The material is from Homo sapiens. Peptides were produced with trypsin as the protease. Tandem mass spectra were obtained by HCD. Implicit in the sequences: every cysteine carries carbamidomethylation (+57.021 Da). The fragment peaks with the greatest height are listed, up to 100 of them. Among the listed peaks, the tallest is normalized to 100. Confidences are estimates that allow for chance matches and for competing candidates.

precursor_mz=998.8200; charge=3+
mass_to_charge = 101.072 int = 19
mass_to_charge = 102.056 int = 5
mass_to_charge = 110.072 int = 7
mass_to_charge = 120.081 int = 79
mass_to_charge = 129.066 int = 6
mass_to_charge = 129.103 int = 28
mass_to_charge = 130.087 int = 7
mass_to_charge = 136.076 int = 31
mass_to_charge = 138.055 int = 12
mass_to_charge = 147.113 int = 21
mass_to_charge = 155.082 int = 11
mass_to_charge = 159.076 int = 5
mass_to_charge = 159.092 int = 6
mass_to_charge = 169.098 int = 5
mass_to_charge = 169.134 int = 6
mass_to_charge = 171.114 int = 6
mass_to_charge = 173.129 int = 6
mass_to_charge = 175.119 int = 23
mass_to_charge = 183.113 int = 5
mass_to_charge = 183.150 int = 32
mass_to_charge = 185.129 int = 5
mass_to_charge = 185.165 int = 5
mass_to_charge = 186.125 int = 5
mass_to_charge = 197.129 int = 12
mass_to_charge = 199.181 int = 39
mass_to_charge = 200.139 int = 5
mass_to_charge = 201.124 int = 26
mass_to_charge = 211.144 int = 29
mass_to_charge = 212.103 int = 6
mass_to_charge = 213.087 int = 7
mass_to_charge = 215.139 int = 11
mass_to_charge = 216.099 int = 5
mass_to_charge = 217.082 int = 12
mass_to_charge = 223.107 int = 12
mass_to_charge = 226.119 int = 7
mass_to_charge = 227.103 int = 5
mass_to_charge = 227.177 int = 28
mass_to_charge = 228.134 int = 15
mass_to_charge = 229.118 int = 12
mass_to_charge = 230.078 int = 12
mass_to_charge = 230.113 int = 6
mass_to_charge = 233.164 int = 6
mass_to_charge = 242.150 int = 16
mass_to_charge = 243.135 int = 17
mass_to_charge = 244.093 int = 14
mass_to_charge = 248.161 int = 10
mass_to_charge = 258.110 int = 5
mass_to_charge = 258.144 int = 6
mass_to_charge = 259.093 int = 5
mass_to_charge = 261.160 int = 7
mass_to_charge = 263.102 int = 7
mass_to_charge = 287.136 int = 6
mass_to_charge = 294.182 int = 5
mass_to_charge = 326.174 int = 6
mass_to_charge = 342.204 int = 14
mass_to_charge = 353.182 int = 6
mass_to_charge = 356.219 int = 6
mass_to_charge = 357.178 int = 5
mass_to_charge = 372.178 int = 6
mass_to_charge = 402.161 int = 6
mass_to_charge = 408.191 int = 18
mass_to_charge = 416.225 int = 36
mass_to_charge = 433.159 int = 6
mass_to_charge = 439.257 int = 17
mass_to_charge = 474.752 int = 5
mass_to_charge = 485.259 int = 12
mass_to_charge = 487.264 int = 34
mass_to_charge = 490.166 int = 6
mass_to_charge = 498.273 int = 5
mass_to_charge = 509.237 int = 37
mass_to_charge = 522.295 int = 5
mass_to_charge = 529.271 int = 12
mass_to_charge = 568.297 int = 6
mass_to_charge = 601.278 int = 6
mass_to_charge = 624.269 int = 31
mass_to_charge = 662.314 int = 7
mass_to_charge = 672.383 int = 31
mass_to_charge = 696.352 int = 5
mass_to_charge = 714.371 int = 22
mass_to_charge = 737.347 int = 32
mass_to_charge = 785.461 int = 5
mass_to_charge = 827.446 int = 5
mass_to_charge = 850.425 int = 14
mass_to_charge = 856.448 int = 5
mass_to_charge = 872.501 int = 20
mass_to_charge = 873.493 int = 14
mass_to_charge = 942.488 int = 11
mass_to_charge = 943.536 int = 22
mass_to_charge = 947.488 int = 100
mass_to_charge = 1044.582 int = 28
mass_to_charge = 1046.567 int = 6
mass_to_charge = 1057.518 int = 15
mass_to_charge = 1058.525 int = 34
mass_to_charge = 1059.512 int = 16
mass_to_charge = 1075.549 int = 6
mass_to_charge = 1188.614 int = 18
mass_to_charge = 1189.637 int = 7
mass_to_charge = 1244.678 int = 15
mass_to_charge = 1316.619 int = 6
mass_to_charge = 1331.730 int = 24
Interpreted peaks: y1 +K (147.113), y2 +T (248.161), y3 +C (408.191), y4 +T (509.237), y5 +D (624.269), y6 +I (737.347), y7 +I (850.425), y8 +P (947.488), y9 +Q (1075.549), y10 +L (1188.614), b2 +LL (227.177), b3 +E (356.219), b4 +E (485.259), b6 +TQ (714.371), b7 +L (827.446), b8 +D (942.488), b11 +MNE (1316.619), y1-H2O (129.103), y1-NH3 (130.087), y9-H2O (1057.518), y9-NH3 (1058.525), y9-H2O^2 (529.271), b5-H2O (568.297), b6-H2O (696.352), a2 (199.181), int(IID) (342.204), int(QLD) (357.178), int(LEE) (372.178), int(PIID) (439.257), imm Q (101.072), imm E (102.056), imm F (120.081)
Best hit: LLEETQLDMNEFDNLLQPIIDTCTK as its M+1 isotope
Est. probability: 65%
Could also be: LLEETQLDMNEFDN(+0.98)LLQPIIDTCTK - 20%; LLEETQLDMN(+0.98)EFDNLLQPIIDTCTK - 5%
Taxon: Homo sapiens
Measured neutral mass: 2993.438 Da (M+1 peak)